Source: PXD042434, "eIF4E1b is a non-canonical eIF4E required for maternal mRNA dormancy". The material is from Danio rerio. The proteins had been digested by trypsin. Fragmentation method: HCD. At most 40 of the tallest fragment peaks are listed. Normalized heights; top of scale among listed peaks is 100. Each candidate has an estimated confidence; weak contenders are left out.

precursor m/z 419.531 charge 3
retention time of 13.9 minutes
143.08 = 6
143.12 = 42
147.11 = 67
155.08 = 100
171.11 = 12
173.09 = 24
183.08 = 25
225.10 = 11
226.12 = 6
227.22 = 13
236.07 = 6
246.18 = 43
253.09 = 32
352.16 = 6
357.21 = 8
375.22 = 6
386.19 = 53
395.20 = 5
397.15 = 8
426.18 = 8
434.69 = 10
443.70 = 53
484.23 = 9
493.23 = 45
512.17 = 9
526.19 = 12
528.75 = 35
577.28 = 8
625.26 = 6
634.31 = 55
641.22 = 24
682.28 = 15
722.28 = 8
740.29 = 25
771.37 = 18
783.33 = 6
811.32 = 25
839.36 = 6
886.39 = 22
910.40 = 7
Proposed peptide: EAAVDHGSDEVK, almost certain, 99%
Theoretical neutral mass: 1255.5681 Da
Explained intensity: 68%
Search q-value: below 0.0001
Species: Danio rerio
Order not fixed by the main ion series: E1-A2, S8-D9
Identified fragments: internal AA 143.08 | internal AV-CO 143.12 | y1 147.11 | internal AV 171.11 | a2 173.09 | b2-H2O 183.08 | internal DH-CO 225.10 | y2 246.18 | internal DH 253.09 | internal VDH 352.16 | y3-H2O 357.21 | y3 375.22 | y7++ 386.19 | internal DHGS 397.15 | y8-H2O++ 434.69 | y8++ 443.70 | y9-H2O++ 484.23 | y9++ 493.23 | y10++ 528.75 | y5 577.28 | y6 634.31 | y7 771.37 | y8 886.39